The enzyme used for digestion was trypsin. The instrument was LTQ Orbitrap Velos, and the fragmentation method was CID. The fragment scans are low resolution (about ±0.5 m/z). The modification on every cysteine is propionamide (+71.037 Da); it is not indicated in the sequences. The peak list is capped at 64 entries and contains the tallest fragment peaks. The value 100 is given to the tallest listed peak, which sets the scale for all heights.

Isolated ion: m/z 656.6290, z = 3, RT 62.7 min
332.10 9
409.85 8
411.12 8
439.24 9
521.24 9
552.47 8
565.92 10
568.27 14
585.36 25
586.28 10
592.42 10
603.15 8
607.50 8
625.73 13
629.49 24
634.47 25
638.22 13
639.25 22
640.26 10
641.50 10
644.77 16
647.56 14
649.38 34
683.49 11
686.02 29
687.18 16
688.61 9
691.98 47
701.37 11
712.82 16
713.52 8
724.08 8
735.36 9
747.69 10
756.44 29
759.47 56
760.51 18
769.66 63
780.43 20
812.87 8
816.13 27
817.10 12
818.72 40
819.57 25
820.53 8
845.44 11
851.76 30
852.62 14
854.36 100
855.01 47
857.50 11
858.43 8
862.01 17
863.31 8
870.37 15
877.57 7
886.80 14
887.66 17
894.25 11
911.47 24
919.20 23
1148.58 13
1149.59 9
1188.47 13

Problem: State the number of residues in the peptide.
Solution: 17 residues in total.

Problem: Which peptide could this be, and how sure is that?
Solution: EVDLEDPFENMGAQM(+15.99)VK
Assignment confidence: 99%

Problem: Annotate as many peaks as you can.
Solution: 691.98 -> y12^2+; 649.38 -> y6; 756.44 -> y13^2+; 634.47 -> y11^2+; 780.43 -> y7; 870.37 -> y15^2+; 568.27 -> b5-18; 1188.47 -> b10; 701.37 -> b6; 894.25 -> y8; 592.42 -> y5; 521.24 -> y4; 812.87 -> y14^2+

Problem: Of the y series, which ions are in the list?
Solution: y4, y5, y6, y7, y8, y11, y12, y13, y14 and y15.

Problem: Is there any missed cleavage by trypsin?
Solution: No missed cleavages.